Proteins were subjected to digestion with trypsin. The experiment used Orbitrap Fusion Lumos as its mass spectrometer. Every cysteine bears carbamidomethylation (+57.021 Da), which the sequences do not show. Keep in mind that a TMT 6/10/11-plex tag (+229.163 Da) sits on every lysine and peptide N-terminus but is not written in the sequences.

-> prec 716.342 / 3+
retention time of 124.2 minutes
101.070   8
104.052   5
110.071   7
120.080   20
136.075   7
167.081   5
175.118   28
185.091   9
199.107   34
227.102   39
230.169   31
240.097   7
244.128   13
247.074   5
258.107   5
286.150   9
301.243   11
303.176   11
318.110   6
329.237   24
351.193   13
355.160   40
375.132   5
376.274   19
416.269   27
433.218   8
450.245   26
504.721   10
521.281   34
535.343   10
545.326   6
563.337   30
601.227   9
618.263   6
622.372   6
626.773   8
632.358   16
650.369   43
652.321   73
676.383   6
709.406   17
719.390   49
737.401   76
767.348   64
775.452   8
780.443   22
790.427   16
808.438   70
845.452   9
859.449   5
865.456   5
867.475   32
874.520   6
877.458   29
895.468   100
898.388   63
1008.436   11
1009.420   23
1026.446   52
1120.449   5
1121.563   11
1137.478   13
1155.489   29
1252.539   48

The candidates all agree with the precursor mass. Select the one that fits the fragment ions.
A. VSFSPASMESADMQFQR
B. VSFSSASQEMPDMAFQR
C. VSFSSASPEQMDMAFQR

C

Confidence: firm
Interpreted peaks: y1 at 175.12 | y2 at 303.18 | y3 at 450.25 | y4 at 521.28 | y5 at 652.32 | y6 at 767.35 | y7 at 898.39 | y8 at 1026.45 | y9 at 1155.49 | y10 at 1252.54 | y10++ at 626.77 | b1 at 329.24 | b2 at 416.27 | b3 at 563.34 | b4 at 650.37 | b5 at 737.40 | b6 at 808.44 | b7 at 895.47 | b9 at 1121.56 | y2-NH3 at 286.15 | y3-NH3 at 433.22 | y8-H2O at 1008.44 | y8-NH3 at 1009.42 | y8-H2O++ at 504.72 | y9-H2O at 1137.48 | y10-NH3++ at 618.26 | b3-H2O at 545.33 | b4-H2O at 632.36 | b5-H2O at 719.39 | b6-H2O at 790.43 | b7-H2O at 877.46 | a1 at 301.24 | a3 at 535.34 | a4 at 622.37 | a5 at 709.41 | a6 at 780.44 | a7 at 867.48 | int. SP-H2O at 167.08 | int. SP at 185.09 | int. PE-CO at 199.11 | int. PE at 227.10 | int. EQ-H2O at 240.10 | int. MD at 247.07 | int. EQ at 258.11 | int. DMA at 318.11 | int. PEQ at 355.16 | int. QMD at 375.13 | int. PEQMD at 601.23 | immonium Q at 101.07 | immonium M at 104.05 | immonium F at 120.08 | tag ion at 230.17